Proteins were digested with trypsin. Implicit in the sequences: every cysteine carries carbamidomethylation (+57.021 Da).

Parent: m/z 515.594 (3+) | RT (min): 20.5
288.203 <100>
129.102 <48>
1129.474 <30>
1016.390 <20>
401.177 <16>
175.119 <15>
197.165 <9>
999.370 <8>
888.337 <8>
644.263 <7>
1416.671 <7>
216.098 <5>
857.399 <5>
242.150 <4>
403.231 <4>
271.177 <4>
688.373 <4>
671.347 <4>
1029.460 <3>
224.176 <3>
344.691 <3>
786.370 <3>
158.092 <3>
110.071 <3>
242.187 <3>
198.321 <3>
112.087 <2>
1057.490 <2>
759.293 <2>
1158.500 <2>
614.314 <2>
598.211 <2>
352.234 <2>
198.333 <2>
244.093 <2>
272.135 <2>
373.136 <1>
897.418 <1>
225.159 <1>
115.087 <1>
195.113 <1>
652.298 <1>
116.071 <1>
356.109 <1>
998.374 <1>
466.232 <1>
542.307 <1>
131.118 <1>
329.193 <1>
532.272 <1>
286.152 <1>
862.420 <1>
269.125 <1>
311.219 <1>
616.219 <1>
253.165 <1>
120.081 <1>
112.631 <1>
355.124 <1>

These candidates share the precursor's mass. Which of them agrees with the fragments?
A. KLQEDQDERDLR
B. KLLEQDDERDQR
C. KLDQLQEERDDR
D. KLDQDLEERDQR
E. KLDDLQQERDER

Answer A: KLQEDQDERDLR. b and y ions matched: 11 for A, 4 for B, 4 for C, 4 for D and 4 for E.

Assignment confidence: secure, 99%
Marked peaks: imm(R-17) (112.087) | y1-17 (158.092) | y1 (175.119) | internal DQ-28 (216.098) | b2-18 (224.176) | b2-17 (225.159) | internal LQ (242.150) | b2 (242.187) | internal DQ (244.093) | y2-17 (271.177) | internal RD (272.135) | internal ER (286.152) | y2 (288.203) | y5(2+) (344.691) | b3-18 (352.234) | internal QED-18 (355.124) | internal QED (373.136) | internal DER (401.177) | y3 (403.231) | y7(2+) (466.232) | y4-17 (542.307) | b5 (614.314) | y10(2+) (652.298) | y5-17 (671.347) | y5 (688.373) | y6-17 (786.370) | b7 (857.399) | y8-17 (1029.460) | y9-17 (1158.500) | y11 (1416.671)